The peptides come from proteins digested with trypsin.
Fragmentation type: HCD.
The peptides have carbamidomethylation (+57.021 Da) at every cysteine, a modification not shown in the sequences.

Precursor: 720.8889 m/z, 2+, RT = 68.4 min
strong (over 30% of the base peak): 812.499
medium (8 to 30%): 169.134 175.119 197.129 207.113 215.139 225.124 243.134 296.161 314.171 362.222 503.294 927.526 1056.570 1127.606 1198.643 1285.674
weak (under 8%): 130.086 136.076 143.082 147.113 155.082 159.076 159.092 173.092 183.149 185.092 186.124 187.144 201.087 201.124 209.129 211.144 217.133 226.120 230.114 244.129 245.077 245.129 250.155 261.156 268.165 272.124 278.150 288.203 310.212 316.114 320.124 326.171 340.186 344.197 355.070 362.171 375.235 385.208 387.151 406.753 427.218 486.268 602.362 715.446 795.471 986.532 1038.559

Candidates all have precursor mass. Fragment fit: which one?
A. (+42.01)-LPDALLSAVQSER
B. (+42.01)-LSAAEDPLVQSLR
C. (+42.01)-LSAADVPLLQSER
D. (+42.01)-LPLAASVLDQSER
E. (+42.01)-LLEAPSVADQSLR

Choose B, (+42.01)-LSAAEDPLVQSLR.

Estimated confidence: confident
Fragment annotation:
int. AA: 143.082
int. SA: 159.076
int. AE-CO: 173.092
y(1): 175.119
int. PL-CO: 183.149
int. AE: 201.087
int. SL: 201.124
int. PL: 211.144
a(2): 215.139
b(2)-H2O: 225.124
int. SAA: 230.114
b(2): 243.134
int. ED: 245.077
int. AAE: 272.124
y(2): 288.203
b(3)-H2O: 296.161
int. PLV: 310.212
b(3): 314.171
int. AED: 316.114
int. DPL: 326.171
y(3): 375.235
b(4): 385.208
int. AAED: 387.151
y(7)^2+: 406.753
y(4)-NH3: 486.268
y(4): 503.294
y(5): 602.362
y(6): 715.446
y(7)-NH3: 795.471
y(7): 812.499
y(8): 927.526
y(9)-H2O: 1038.559
y(9): 1056.570
y(10): 1127.606
y(11): 1198.643
y(12): 1285.674